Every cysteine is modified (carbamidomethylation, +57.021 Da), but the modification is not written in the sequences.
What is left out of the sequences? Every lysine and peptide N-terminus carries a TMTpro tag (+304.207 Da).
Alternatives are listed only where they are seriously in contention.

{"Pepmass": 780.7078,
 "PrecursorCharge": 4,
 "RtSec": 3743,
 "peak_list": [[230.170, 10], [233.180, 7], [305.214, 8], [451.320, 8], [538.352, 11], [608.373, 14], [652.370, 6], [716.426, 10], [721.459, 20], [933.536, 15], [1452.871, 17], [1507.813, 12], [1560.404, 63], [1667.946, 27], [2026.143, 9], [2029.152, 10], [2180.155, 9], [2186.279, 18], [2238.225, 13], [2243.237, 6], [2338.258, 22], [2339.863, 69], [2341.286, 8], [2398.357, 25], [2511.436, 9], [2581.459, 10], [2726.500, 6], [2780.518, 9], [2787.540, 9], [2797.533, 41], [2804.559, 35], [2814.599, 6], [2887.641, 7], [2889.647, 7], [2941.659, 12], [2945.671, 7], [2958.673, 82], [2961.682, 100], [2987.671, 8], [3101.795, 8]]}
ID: FGVLPDSKPEEIKNDSK [probable, 90%]
Mods: only the fixed ones; Bonds covered: 6 of 16; Species: Rattus norvegicus; Precursor neutral mass: 3118.802 Da
Explained peaks: intact tag at 305.21 | y_1 at 451.32 | y_2 at 538.35 | b_3 at 608.37 | b_4 at 721.46 | b_6 at 933.54 | b_8 at 1452.87 | precursor 2+ at 1560.40 | y_9 at 1667.95

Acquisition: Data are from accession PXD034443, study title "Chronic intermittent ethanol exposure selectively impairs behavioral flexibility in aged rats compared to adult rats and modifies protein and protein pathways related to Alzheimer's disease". The origin of the sample is Rattus norvegicus. Conditions of this sample: material: hippocampus; time: aged (70 weeks old at start); tmt mix: ethanol gavage and water gavage rats; fraction: 10. The enzyme used for digestion was trypsin. Instrument for these spectra: Q Exactive HF.